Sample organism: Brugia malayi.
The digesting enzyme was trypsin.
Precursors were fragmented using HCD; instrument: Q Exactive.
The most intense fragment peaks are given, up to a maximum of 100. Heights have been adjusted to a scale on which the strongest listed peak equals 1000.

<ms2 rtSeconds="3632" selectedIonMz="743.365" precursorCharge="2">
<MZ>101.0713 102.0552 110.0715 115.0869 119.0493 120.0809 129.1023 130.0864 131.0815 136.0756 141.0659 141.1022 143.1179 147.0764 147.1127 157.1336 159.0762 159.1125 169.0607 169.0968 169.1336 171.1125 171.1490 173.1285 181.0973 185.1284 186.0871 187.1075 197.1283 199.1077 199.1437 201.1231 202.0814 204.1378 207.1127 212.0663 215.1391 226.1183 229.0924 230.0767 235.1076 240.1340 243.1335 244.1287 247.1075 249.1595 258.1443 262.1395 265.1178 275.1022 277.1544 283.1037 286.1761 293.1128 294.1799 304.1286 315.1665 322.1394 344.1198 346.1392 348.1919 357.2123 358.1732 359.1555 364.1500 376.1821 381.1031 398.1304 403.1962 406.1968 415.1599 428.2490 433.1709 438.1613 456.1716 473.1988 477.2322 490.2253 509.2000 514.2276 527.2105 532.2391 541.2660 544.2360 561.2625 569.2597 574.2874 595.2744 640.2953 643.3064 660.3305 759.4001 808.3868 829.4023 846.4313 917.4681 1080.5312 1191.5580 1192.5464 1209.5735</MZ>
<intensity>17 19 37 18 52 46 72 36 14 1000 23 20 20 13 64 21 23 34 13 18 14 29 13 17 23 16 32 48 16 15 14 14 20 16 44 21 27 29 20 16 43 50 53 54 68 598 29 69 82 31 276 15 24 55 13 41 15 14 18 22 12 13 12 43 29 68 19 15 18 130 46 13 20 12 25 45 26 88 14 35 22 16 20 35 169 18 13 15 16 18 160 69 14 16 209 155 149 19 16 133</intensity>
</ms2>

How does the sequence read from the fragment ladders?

Precursor neutral mass is 1484.715 Da (m/z 743.365, charge state 2+).

y series, read from the C-terminus, starting from water plus a proton (19.018):
y1 147.1127: +128.0949 = K
y2 262.1395: +115.0268 = D
y3 376.1821: +114.0426 = N
y4 490.2253: +114.0432 = N
y5 561.2625: +71.0372 = A
y6 660.3305: +99.0680 = V
y7 759.4001: +99.0696 = V
y8 846.4313: +87.0312 = S
y9 917.4681: +71.0368 = A
y10 1080.5312: +163.0631 = Y
y11 1209.5735: +129.0423 = E
How far from the last y ion to MH+? 276.15 = possibly L/I + Y (order not shown)

b-ion series, N-terminus onward, starting at 1.007 (a proton):
b2 277.1544: +276.1471 = possibly L/I + Y (order not shown)
b3 406.1968: +129.0424 = E
b4 569.2597: +163.0629 = Y
b5 640.2953: +71.0356 = A

Together the steps give [gap 276.1471]EYASVVANNDK, with each open stretch written as its mass.

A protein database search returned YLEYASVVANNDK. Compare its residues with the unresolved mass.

- YL: calculated 276.147, observed 276.1471
Its calculated mass is 1484.715 Da, and the precursor gives 1484.715.

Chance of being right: 99%
Annotation:
102.0552,imm E
129.1023,y1-H2O
130.0864,y1-NH3
131.0815,internal-AS-CO
136.0756,imm Y
141.0659,internal-AS-H2O
143.1179,internal-VA-CO
147.1127,y1
159.0762,internal-AS
159.1125,internal-SV-CO
169.0968,internal-SV-H2O
171.1125,internal-VA
171.1490,internal-VV-CO
186.0871,internal-AN
187.1075,internal-SV
199.1437,internal-VV
202.0814,internal-ND-CO
207.1127,internal-YA-CO
215.1391,internal-LE-CO
229.0924,internal-NN
230.0767,internal-ND
235.1076,internal-YA
240.1340,internal-ASV-H2O
243.1335,internal-LE
244.1287,y2-H2O
249.1595,a2
258.1443,internal-ASV
262.1395,y2
265.1178,internal-EY-CO
275.1022,internal-EY-H2O
277.1544,b2
286.1761,internal-SVV
293.1128,internal-EY
304.1286,internal-YAS-H2O
322.1394,internal-YAS
344.1198,internal-NND
346.1392,internal-EYA-H2O
357.2123,internal-ASVV
358.1732,y3-H2O
359.1555,y3-NH3
364.1500,internal-EYA
376.1821,y3
406.1968,b3
415.1599,internal-ANND
473.1988,y4-NH3
477.2322,internal-LEYA
490.2253,y4
541.2660,a4
544.2360,y5-NH3
561.2625,y5
569.2597,b4
640.2953,b5
643.3064,y6-NH3
660.3305,y6
759.4001,y7
808.3868,b7-H2O
829.4023,y8-NH3
846.4313,y8
917.4681,y9
1080.5312,y10
1191.5580,y11-H2O
1192.5464,y11-NH3
1209.5735,y11